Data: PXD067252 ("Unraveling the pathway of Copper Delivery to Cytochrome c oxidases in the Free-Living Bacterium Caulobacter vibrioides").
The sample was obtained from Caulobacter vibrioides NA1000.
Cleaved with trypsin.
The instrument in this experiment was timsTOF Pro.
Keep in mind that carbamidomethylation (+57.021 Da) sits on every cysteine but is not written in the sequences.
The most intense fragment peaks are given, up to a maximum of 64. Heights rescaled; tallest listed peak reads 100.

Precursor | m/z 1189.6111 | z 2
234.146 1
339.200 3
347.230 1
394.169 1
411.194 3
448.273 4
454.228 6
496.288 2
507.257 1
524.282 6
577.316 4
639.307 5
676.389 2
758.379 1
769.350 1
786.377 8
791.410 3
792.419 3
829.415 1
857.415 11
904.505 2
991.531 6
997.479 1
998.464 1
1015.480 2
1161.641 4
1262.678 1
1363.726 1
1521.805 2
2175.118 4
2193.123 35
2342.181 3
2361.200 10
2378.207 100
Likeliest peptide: ANPQLDFAGTTTGLSIDVETLSK - 0.99
Elemental formula: C103H168N26O38; Monoisotopic mass: 2377.2013 Da; Matched intensity: 93%; Source protein: OAR protein (CCNA_00974, A0A0H3C6X0); Position in protein: 146-168; Neutral mass: 2377.208 Da; Order not shown by the fragments: A1-N2, P3-Q4, G9-T10, G13-L14, S22-K23
Peak annotations:
mz,ion
234.146,y2+
339.200,int. PQL
347.230,y3+
394.169,b4-NH3+
411.194,b4+
448.273,y4+
454.228,int. PQLD
496.288,a5+
507.257,b5-NH3+
524.282,b5+
577.316,y5+
639.307,b6+
676.389,y6+
758.379,a7+
769.350,b7-NH3+
786.377,b7+
791.410,y7+
829.415,a8+
857.415,b8+
904.505,y8+
991.531,y9+
997.479,b10-H2O+
998.464,b10-NH3+
1015.480,b10+
1161.641,y11+
1262.678,y12+
1363.726,y13+
1521.805,y15+
2175.118,y21-H2O+
2193.123,y21+
2378.207,precursor+